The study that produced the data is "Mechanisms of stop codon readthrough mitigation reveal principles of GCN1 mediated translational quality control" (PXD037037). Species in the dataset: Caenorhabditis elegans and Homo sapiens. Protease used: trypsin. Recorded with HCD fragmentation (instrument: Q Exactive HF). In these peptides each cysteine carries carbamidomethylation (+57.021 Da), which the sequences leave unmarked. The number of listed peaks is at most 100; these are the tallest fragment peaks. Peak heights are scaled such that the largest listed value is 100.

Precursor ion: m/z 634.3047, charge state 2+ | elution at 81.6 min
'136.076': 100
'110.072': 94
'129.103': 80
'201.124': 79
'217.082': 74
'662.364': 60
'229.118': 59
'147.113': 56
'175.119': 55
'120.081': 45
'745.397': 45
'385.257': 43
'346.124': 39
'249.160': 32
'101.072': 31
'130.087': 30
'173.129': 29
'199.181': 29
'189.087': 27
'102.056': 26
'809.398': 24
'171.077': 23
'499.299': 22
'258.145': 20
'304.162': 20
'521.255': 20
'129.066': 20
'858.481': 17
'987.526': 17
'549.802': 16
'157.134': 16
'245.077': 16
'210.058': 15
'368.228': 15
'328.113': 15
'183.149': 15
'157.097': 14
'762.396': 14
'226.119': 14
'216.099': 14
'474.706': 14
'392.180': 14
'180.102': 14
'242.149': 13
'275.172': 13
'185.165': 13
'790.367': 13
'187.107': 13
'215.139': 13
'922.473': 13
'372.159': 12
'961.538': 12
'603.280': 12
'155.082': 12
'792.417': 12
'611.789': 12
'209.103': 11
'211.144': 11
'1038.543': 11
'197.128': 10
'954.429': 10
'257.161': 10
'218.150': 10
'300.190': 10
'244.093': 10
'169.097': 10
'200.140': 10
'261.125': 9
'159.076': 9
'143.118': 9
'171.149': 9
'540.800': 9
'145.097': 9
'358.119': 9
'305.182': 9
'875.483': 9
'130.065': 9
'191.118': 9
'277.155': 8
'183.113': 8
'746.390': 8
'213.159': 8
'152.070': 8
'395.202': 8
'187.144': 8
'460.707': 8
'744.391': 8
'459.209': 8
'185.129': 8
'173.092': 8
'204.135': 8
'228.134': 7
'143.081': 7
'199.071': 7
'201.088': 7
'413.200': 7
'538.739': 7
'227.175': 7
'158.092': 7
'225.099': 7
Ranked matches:
#1 TDELM[Oxidation]YNPIR (confidence 0.99)
PTMs: oxidation on M5
Formula: C54H86N14O19S
Bonds covered: 7 of 9
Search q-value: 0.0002
Protein: Glutathione peroxidase (gpx-5, Q93204)
Position in protein: 167-176
Observed mass: 1266.595 Da
Residues whose order the peaks leave open: T1-D2, P8-I9
Interpreted peaks:
ion	m/z
imm(E)	102.056
imm(Y)	136.076
y_1-17	158.092
y_1	175.119
a_2	189.087
b_2-18	199.071
b_2	217.082
b_3-18	328.113
b_3	346.124
y_3-17	368.228
y_3	385.257
b_4	459.209
y_4	499.299
y_5	662.364
y_6-64	745.397
y_6	809.398
y_7-64	858.481
y_8-64	987.526